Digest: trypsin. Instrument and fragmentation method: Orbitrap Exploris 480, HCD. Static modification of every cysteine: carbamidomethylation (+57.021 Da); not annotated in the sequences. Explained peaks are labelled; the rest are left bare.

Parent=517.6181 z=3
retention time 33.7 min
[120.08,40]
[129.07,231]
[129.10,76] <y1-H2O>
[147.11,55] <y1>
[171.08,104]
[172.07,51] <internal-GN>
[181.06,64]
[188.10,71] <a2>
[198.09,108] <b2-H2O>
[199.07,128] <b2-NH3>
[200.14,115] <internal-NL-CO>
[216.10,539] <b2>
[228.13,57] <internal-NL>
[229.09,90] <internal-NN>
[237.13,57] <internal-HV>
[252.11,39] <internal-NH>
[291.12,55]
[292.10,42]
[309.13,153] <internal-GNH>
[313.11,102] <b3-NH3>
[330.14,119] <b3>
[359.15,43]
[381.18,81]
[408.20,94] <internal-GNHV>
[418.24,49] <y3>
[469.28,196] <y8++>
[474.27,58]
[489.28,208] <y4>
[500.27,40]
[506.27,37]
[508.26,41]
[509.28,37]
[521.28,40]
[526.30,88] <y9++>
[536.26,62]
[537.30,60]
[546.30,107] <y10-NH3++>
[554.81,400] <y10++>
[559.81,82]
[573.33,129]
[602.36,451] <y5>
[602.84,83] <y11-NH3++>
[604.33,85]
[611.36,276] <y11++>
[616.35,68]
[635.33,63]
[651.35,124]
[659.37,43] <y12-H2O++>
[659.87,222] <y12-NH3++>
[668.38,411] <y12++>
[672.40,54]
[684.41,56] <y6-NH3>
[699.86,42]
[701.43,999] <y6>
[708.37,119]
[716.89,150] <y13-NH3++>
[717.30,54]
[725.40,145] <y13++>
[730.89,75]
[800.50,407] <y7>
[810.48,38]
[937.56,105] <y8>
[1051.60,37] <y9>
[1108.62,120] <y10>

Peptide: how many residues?
Number of residues: 14.

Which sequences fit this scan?
TNNLGNHVVIARDK
Certainty: 99%